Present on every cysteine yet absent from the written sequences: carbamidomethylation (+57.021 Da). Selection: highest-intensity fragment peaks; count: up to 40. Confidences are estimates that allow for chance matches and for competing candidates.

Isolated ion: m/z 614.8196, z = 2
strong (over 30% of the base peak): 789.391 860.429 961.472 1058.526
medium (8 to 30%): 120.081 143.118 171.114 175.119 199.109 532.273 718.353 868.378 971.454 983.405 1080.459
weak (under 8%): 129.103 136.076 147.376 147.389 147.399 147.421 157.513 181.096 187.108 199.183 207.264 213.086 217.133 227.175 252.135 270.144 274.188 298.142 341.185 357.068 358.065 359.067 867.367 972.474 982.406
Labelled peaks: 1058.526 [y9] | 860.429 [y7] | 961.472 [y8] | 789.391 [y6] | 718.353 [y5] | 171.114 [b2] | 199.109 [int. PT] | 143.118 [a2] | 532.273 [y4] | 175.119 [y1] | 274.188 [y2] | 270.144 [int. PTA] | 341.185 [int. PTAA] | 252.135 [int. PTA-H2O] | 181.096 [int. PT-H2O]
Sequences that fit:
- AVPTAAWEEVR, 0.99
Theoretical neutral mass: 1227.6248 Da | Matched intensity: 73% | Backbone bonds with an ion: 8 of 10 | Protein's organism: Trichoplusia ni | Neutral mass: 1227.625 Da

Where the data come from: Species listed for the study: Spodoptera frugiperda and Trichoplusia ni. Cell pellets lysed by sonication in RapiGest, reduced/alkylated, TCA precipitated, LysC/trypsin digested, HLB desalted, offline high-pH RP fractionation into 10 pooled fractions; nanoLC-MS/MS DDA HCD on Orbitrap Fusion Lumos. The sample: strain: High Five; material: cells; extract: tryptic peptides, high pH reversed-phase prefractionated; method: MaxQuant Andromeda peak list, HCD FTMS. The sample was digested using trypsin. The software merged each recognised isotope cluster into one peak at charge 1.